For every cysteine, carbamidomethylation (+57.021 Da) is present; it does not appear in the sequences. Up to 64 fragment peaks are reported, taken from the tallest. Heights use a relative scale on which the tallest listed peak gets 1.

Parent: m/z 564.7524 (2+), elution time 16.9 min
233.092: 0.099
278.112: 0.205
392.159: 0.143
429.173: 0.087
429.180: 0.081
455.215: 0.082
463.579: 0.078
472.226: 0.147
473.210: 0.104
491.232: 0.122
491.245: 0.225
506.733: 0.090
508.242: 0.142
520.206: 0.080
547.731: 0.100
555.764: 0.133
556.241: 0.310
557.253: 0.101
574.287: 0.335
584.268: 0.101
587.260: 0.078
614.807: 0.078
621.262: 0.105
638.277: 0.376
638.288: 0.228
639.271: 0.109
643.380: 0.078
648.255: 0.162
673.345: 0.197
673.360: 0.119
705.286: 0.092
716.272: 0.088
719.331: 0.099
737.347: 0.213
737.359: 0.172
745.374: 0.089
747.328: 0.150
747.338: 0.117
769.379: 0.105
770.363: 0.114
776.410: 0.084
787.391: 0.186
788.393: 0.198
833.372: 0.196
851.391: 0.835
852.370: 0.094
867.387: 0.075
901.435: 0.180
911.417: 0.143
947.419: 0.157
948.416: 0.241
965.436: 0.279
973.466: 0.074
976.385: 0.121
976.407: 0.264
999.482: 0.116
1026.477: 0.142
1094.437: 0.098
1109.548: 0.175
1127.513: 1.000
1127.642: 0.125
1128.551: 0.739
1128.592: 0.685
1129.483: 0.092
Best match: YNNVM(+15.99)ENTK
Confidence in the match: 99%
Next best: none
Modified residues: oxidation on M5
Chemical formula: C46H73N13O18S
Theoretical neutral mass: 1127.4917 Da
Explained intensity: 36%
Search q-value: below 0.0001
Observed mass: 1127.490 Da
Marked peaks:
b2: 278.112
b3: 392.159
b4-H2O: 473.210
b4: 491.232
y4: 491.245
precursor-NH3 2+: 556.241
y5-CH4SO: 574.287
y5-NH3: 621.262
y5: 638.277
y6-H2O: 719.331
y6: 737.347
y7-CH4SO: 787.391
y7-H2O: 833.372
y7: 851.391
y8-CH4SO: 901.435
y8-H2O: 947.419
y8-NH3: 948.416
y8: 965.436

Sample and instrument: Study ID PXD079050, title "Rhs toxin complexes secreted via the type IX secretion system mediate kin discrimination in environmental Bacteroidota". The sample was sourced from Chryseobacterium nematophagum. Sample conditions: material: culture supernatant (secreted proteins); genotype: wild type; time: overnight culture; extract: TCA precipitation. The peptides result from digestion with trypsin. Mass spectrometer used: timsTOF HT.